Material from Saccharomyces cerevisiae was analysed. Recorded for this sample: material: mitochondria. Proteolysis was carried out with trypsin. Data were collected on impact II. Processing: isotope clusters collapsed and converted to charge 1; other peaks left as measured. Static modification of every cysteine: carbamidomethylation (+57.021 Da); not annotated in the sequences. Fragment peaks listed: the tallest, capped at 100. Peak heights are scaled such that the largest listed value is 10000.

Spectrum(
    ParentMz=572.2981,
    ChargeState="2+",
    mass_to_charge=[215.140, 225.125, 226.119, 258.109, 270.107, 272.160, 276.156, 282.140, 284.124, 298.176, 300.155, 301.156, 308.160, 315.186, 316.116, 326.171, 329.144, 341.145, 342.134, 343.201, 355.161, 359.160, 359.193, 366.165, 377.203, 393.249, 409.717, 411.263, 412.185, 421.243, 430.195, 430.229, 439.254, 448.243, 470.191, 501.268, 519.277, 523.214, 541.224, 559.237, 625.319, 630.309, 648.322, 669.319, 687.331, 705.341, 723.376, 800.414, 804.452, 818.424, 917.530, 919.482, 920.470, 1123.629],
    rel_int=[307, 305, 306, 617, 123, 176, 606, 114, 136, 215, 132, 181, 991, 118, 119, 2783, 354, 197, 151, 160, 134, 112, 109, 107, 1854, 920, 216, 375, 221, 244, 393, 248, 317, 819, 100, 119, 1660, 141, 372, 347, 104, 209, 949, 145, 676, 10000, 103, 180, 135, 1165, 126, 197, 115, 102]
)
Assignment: (pyro)-QITIGEAATEK
Reliability: 99%
Other candidates: none
Mass error: -0.2 ppm
Intensity explained: 83%
Source protein: C-1-tetrahydrofolate synthase, mitochondrial (MIS1, P09440)
Protein's organism: Saccharomyces cerevisiae
Measured neutral mass: 1142.582 Da
Order taken from the database: Q1-I2, E10-K11
What each peak is: {"int. IT": 215.140, "b2": 225.125, "int. GEA": 258.109, "int. TIG": 272.160, "y2": 276.156, "a3": 298.176, "int. IGE": 300.155, "b3-18": 308.160, "b3": 326.171, "int. GEAA": 329.144, "y3-18": 359.193, "y3": 377.203, "y8(2+)": 409.717, "a4": 411.263, "b4-18": 421.243, "y4-18": 430.229, "b4": 439.254, "y4": 448.243, "y5-18": 501.268, "y5": 519.277, "b6": 625.319, "y6-18": 630.309, "y6": 648.322, "y7-18": 687.331, "y7": 705.341, "y8-18": 800.414, "y8": 818.424, "y9": 919.482}